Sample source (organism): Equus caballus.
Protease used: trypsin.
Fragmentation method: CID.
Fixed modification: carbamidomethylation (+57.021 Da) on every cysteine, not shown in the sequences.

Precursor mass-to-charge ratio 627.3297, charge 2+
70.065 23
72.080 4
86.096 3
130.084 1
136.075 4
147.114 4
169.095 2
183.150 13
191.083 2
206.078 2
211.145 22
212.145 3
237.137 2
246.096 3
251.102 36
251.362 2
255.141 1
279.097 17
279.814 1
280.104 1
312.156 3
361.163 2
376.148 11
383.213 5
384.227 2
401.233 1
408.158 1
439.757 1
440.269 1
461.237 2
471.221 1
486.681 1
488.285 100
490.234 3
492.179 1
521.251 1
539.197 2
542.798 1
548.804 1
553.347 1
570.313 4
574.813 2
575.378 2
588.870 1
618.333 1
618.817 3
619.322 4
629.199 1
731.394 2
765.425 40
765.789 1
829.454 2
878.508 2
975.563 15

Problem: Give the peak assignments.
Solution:
147.114: y1 +K
553.347: y5
765.425: y7 +PD
383.213: y7^2
878.508: y8 +L
439.757: y8^2
975.563: y9 +P
488.285: y9^2
279.097: b2 +DY
376.148: b3 +P
130.084: y1-17
471.221: b4-18
251.102: a2
618.333: prec-18^2
618.817: prec-17^2
183.150: internal PL-28
211.145: internal PL
237.137: internal HV
312.156: internal PDV
619.322: internal PDVAHV
70.065: imm P
72.080: imm V
86.096: imm L/I
136.075: imm Y

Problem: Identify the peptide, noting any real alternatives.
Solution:
1. DYPLPDVAHVK 0.99

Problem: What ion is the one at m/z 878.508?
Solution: m/z 878.508 is identified as y8, representing the last 8 residues (LPDVAHVK), charge 1+.

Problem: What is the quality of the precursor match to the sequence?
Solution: A theoretical m/z of 627.3299 puts the error at -0.3 ppm.

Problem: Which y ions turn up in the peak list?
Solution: y1, y5, y7, y8 and y9.